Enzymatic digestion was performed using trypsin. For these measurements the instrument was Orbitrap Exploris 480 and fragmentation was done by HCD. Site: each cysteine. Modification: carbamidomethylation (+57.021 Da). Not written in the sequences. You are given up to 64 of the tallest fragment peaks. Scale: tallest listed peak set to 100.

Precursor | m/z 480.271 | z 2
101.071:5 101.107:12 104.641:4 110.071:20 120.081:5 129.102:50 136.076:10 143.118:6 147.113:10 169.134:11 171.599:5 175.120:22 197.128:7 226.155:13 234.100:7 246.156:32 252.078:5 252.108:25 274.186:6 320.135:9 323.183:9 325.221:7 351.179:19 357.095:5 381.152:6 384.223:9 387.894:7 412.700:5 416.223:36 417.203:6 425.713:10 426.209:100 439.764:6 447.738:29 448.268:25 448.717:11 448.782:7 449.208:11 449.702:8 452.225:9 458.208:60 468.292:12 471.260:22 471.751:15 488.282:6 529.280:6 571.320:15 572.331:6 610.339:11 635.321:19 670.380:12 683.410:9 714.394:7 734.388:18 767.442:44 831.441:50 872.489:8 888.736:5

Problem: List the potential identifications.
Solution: KPVM(ox)IEAR
ID confidence: confident, 99%
Could also be: none in contention

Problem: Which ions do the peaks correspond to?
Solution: a1 at 101.11 | y1 at 175.12 | b2 at 226.16 | y2 at 246.16 | b3 at 325.22 | y7-CH4SO²⁺ at 384.22 | y7²⁺ at 416.22 | parent-H2O²⁺ at 471.26 | y4 at 488.28 | y5-CH4SO at 571.32 | y5 at 635.32 | b6 at 714.39 | y6 at 734.39 | y7-CH4SO at 767.44 | y7 at 831.44

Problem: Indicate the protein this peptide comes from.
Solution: Cobalamin biosynthesis protein (cobW, Q1MFF3, Rhizobium johnstonii), residues 207 to 214 (shared; other genes: 8).